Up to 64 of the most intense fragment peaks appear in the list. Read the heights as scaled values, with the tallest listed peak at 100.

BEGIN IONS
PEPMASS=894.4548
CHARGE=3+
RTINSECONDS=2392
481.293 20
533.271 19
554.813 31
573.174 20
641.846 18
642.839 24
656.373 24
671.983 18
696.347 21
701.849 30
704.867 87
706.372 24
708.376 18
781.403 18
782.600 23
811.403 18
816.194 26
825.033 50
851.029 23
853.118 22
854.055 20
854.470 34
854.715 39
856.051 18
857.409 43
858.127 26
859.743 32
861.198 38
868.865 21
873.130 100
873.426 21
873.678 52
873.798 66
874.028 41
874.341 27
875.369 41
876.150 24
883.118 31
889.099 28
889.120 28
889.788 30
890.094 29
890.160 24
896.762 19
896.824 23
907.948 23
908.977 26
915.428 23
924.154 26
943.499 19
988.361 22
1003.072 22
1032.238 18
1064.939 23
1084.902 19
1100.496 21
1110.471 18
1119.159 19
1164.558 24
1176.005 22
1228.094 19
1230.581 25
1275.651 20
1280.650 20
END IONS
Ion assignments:
- b12 2+, 704.867
- b9 2+, 554.813
- b12-NH3 2+, 696.347
- y22 2+, 1228.094
Sequence: IIQHLM[Oxidation]DKLGDQPDENTVIEAASK - 60%
Neutral mass: 2680.343 Da

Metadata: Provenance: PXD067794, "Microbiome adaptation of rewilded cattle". This sample is of Bos taurus origin. Recorded for this sample: material: feces; setting: rewilded free-ranging herd, forest and coastal foraging; extract: microbial cell protein, in-gel tryptic digest. Proteins were digested with trypsin. The instrument was timsTOF Pro.